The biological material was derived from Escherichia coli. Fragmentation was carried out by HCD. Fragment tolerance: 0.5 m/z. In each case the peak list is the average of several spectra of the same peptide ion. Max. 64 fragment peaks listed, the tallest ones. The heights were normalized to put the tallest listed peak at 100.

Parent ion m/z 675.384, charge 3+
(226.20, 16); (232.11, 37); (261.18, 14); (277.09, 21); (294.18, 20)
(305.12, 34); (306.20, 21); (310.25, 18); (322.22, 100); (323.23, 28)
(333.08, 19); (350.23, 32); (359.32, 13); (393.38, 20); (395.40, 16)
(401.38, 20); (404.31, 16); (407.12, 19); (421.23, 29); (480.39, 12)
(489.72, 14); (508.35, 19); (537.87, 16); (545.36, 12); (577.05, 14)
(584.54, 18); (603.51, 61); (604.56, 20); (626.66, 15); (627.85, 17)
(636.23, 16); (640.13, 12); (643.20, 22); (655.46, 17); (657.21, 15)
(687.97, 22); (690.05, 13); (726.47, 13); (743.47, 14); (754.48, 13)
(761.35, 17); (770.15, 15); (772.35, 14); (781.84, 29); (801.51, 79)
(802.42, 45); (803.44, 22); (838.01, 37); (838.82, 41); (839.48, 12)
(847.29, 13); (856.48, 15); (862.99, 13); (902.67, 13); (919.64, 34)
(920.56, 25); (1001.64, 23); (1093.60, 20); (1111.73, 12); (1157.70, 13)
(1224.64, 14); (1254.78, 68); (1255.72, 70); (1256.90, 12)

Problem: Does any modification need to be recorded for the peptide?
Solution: No modifications to list.

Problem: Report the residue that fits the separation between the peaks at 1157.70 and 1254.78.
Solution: The match is proline (P): gap 97.08, residue mass 97.05.

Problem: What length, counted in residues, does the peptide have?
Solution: The peptide has 18 residues.

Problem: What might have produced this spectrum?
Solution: WYLVAHPGVSIPTPVIFK (confidence 0.99)

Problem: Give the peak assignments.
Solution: 294.18 -> y2, 603.51 -> y5, 801.51 -> y7, 401.38 -> y7^2, 1001.64 -> y9, 1157.70 -> y11, 1254.78 -> y12, 627.85 -> y12^2, 838.01 -> y16^2, 919.64 -> y17^2, 350.23 -> b2, 232.11 -> b3^2, 322.22 -> a2, 839.48 -> a7, 604.56 -> y5 M+1, 802.42 -> y7 M+1

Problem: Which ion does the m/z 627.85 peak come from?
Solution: m/z 627.85 = y12^2; the last 12 residues (PGVSIPTPVIFK), charge 2+.